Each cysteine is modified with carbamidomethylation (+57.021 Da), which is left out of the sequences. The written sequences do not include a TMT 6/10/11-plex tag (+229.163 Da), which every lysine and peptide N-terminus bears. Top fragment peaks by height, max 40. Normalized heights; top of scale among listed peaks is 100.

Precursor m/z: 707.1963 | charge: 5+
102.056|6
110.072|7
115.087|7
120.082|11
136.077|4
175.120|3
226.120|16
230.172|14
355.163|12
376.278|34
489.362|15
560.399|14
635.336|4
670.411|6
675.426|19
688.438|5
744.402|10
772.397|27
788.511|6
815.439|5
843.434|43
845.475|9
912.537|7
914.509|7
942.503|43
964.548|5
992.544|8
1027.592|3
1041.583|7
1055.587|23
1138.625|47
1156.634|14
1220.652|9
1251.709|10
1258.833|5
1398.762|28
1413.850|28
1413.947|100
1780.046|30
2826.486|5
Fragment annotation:
376.28: y1 +K
489.36: y2 +I
560.40: y3 +A
675.43: y4 +D
788.51: y5 +I
1780.05: y12
635.34: b4
772.40: b5 +H
843.43: b6 +A
942.50: b7 +V
1055.59: b8 +I
1156.63: b9 +T
1398.76: b11 +LE
1138.63: b9-H2O
1251.71: b10-H2O
744.40: a5
815.44: a6
914.51: a7
1027.59: a8
226.12: internal PQ
355.16: internal EPQ
845.48: internal PGKGFE
102.06: imm E
110.07: imm H
120.08: imm F
136.08: imm Y
230.17: cleaved tag
Candidate: GQYGHAVITLEPQEPGKGFEFIDAIK 99%
Modified residues: only the fixed ones | Chemical formula: C155[13C]12H258N35[15N]3O45 | Error: +2.0 ppm | Explained intensity: 70% | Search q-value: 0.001 | Protein's organism: Cupriavidus necator | Measured neutral mass: 3530.945 Da

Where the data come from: The sample analysed here came from Cupriavidus necator H16. The sample: strain: H16; material: cells. Proteins were proteolysed with trypsin. MS used: Q Exactive. These are deconvoluted peaks, so an ion of higher charge, the precursor included, can appear at its 1+ m/z.